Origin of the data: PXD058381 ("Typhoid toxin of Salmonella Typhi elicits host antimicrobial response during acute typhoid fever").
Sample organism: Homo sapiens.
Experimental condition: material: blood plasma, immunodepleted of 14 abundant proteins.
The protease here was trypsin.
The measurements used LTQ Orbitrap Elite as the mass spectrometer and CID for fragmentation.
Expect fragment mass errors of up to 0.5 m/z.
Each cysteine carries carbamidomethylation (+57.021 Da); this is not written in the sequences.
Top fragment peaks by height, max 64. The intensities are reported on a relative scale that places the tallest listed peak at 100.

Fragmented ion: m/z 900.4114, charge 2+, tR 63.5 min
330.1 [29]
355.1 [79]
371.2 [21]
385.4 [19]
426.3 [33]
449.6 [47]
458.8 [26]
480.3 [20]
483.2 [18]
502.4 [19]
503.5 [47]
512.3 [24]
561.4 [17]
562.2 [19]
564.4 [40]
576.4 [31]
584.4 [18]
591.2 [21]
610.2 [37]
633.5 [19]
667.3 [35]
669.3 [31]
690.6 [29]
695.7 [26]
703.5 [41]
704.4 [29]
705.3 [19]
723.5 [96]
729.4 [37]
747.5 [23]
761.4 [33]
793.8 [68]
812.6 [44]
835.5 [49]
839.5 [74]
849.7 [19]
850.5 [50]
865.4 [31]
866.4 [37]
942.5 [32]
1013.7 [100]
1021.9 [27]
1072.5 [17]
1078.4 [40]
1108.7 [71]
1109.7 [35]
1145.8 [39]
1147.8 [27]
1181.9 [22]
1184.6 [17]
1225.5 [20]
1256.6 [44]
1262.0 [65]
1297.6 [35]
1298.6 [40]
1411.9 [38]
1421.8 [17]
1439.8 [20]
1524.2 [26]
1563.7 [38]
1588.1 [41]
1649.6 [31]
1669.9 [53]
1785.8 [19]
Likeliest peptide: [Formyl]-YYAGGCSPHYILNTR (prob. 0.85)
Chemical formula: C80H114N22O24S
Mass error: -0.8 ppm
Bonds covered: 7 of 14
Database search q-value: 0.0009
Protein match: Complement component C8 beta chain (C8B, P07358)
Location: 195-209
Neutral mass: 1798.808 Da
Order not shown by the fragments: Y1-Y2, G5-S7, H9-Y10, L12-R15
Labelled peaks:
355.1	b(2)
426.3	b(3)
458.8	y(7)++
483.2	b(4)
503.5	y(4)
512.3	a(5)
723.5	y(13)++
866.4	b(8)-H2O
1013.7	y(8)
1184.6	b(10)
1297.6	b(11)